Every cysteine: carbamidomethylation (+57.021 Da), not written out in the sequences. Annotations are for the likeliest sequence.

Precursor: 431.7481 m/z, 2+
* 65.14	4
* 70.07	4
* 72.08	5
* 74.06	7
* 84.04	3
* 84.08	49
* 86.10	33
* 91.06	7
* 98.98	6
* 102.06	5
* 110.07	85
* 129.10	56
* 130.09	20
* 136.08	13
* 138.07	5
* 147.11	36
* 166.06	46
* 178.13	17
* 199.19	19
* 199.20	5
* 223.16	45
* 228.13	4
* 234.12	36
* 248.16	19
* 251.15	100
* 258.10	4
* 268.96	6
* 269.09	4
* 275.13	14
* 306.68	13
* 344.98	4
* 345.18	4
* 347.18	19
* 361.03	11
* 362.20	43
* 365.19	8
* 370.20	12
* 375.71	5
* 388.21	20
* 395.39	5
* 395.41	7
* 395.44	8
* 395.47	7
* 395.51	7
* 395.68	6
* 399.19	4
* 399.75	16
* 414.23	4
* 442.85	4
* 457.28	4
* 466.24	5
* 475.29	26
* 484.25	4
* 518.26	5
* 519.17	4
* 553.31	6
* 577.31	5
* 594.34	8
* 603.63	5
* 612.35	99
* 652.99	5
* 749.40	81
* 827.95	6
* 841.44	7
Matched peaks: 147.11 -> y1, 248.16 -> y2, 362.20 -> y3, 475.29 -> y4, 612.35 -> y5, 306.68 -> y5++, 749.40 -> y6, 251.15 -> b2, 388.21 -> b3, 129.10 -> y1-H2O, 130.09 -> y1-NH3, 345.18 -> y3-NH3, 457.28 -> y4-H2O, 594.34 -> y5-H2O, 370.20 -> b3-H2O, 223.16 -> a2, 228.13 -> int(LN), 275.13 -> int(HH), 365.19 -> int(HLN), 466.24 -> int(HLNT), 74.06 -> immonium T, 84.08 -> immonium K-NH3, 86.10 -> immonium L/I, 110.07 -> immonium H
ID: LHHLNTK
Match confidence: 99%
Mods: none; Chemical formula: C38H63N13O10; Calculated mass: 861.4821 Da; Precursor error: -0.5 ppm; Share of listed intensity explained: 70%; Bonds covered: 6 of 6; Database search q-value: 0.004

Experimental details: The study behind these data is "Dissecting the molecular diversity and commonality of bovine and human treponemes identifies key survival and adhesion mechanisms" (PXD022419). Sample conditions: organism: Treponema phagedenis; material: cell pellet. Digestion of the proteins employed trypsin. Spectra were acquired on Q Exactive.